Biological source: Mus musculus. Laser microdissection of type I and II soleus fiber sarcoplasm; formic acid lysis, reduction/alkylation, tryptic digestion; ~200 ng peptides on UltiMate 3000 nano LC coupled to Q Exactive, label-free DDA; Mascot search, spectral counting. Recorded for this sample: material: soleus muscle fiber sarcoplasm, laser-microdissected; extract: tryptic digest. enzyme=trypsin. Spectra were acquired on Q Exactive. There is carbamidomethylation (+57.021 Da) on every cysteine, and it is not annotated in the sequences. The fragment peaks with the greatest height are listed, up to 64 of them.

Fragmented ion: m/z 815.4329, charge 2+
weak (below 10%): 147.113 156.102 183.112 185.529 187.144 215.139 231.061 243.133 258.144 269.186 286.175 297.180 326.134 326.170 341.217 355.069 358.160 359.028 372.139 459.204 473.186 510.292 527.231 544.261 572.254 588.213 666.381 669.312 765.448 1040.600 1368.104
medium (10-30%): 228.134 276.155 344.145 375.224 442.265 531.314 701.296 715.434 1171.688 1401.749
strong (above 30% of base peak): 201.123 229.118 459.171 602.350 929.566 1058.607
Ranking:
#1 DIDDLELTLAK[Formyl]VEK (fairly confident, 90%)
PTMs: formylation on K11
Formula: C71H120N16O27
Calculated monoisotopic mass: 1628.8509 Da
Annotation: 201.123 a2, 929.566 y8, 1058.607 y9, 459.171 b4, 229.118 b2, 602.350 y5, 715.434 y6, 531.314 y4, 344.145 b3, 375.224 y3, 1401.749 y12, 701.296 b6, 1171.688 y10, 442.265 internal-TLAK[Formyl], 276.155 y2, 228.134 internal-AK[Formyl], 473.186 internal-DDLE, 358.160 internal-DLE, 572.254 b5, 341.217 internal-LAK[Formyl], 231.061 internal-DD, 258.144 y2-H2O, 147.113 y1, 544.261 a5, 215.139 internal-LT, 1040.600 y9-H2O, 326.134 b3-H2O, 243.133 internal-LE, 187.144 internal-LT-CO, 286.175 internal-TLA